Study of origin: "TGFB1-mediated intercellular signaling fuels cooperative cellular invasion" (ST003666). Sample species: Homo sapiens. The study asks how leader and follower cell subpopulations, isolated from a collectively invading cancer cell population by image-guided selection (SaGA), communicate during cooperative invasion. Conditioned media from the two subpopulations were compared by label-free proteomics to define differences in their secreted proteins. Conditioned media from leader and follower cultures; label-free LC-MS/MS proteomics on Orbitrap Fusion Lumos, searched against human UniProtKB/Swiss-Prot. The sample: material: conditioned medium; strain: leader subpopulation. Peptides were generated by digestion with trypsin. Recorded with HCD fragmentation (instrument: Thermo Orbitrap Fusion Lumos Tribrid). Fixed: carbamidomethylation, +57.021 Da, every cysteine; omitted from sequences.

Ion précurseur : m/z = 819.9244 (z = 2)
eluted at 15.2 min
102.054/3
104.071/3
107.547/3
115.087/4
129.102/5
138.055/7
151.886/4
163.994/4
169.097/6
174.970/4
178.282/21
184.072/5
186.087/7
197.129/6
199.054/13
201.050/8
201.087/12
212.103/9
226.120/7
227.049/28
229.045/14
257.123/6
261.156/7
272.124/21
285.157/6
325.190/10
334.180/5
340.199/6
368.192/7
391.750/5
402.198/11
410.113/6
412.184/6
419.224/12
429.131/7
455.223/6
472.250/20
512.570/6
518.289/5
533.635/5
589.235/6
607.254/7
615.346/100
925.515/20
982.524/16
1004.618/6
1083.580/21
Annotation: immonium E = 102.054, y1-H2O = 129.102, int. AN = 186.087, int. VP = 197.129, b2 = 201.087, int. GPG = 212.103, int. AAN = 257.123, b3 = 272.124, int. ANV = 285.157, int. PVQ = 325.190, y4-NH3 = 402.198, y4 = 419.224, y5 = 518.289, y6 = 615.346, y10 = 925.515, y11 = 982.524, y12 = 1083.580
ID: AEAANVTGPGGVPVQGSK - 90%
Molecular formula: C69H115N21O25 | Error: -1.9 ppm | Share of listed intensity explained: 53% | Organism: Homo sapiens | Observed mass: 1637.834 Da | Peptide ends: one end was not made by the enzyme